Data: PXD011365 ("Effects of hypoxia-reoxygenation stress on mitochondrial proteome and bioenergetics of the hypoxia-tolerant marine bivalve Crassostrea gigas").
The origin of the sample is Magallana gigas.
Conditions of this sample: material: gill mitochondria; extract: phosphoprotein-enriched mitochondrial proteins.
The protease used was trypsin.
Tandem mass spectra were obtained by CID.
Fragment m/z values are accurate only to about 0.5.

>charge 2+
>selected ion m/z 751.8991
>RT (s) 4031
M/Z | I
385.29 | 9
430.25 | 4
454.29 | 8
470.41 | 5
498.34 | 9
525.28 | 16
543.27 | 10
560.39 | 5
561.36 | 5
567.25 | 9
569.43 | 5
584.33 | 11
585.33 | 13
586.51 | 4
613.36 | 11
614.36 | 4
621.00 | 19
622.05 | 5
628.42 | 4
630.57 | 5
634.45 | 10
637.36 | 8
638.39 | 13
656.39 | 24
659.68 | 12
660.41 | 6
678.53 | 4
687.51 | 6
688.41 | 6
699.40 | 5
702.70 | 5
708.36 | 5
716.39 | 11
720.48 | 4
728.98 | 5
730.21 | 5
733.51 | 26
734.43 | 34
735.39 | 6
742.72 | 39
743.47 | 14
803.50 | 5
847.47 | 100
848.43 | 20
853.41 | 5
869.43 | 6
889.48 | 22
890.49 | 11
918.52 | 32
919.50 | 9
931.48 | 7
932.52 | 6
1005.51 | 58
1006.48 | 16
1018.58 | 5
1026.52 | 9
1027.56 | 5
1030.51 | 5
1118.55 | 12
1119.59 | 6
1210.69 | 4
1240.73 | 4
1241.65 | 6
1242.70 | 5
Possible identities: {"IAAEISAPLC(pam)QTSK": "35%"}
Observed mass: 1501.784 Da
Assigned peaks: 637.36 [y5+], 847.47 [y7+ +PL], 918.52 [y8+ +A], 1005.51 [y9+ +S], 1118.55 [y10+ +I], 385.29 [b4+], 498.34 [b5+ +I], 585.33 [b6+ +S], 656.39 [b7+ +A], 567.25 [b6-H2O+], 638.39 [b7-H2O+], 470.41 [a5+], 628.42 [a7+], 1241.65 [a12+], 742.72 [precursor-H2O++], 586.51 [b6+ isotope], 848.43 [y7+ isotope], 919.50 [y8+ isotope], 1006.48 [y9+ isotope], 1119.59 [y10+ isotope]